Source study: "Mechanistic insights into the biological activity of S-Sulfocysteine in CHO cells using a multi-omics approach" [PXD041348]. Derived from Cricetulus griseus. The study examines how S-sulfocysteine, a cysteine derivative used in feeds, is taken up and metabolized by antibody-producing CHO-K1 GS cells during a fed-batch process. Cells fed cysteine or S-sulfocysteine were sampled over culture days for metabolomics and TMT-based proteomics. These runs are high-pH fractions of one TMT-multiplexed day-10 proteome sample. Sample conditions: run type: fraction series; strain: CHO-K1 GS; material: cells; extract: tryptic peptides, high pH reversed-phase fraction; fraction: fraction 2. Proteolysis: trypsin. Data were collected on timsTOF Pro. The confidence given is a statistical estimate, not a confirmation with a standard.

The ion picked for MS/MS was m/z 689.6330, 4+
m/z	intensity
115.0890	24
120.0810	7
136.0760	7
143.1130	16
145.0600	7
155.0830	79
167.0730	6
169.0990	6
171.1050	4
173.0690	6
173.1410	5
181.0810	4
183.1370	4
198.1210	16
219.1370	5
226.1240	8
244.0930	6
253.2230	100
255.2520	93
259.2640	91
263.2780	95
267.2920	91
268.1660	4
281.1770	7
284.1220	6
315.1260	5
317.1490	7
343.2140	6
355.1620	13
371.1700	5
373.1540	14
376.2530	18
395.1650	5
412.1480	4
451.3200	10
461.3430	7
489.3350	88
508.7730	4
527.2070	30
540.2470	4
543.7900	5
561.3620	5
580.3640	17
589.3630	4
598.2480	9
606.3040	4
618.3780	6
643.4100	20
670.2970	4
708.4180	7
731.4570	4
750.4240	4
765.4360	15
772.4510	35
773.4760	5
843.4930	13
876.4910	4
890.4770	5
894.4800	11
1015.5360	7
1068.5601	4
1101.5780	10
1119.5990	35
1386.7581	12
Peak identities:
ion	m/z
internal AGD	244.09
internal IPG	268.17
internal PGE	284.12
internal PQE	355.16
b(1)	376.25
y(1)	451.32
a(2)	461.34
b(2)	489.34
internal PGEAGD	527.21
y(2)	580.36
b(4)	643.41
y(3)	708.42
y(11)^2	750.42
y(4)	765.44
b(5)	772.45
b(6)	843.49
y(5)	894.48
b(8)	1015.54
b(9)-18	1068.56
y(7)-18	1101.58
y(7)	1119.60
y(10)	1386.76
Match: [+304.2071]-AIPGEAGDAAVLPGLPQEGQEK[+304.2071]
How sure: confident, 99%
Elemental formula: C109[13C]14H201N27[15N]4O39
Backbone bonds with an ion: 14 of 21
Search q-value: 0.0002
Neutral mass: 2754.503 Da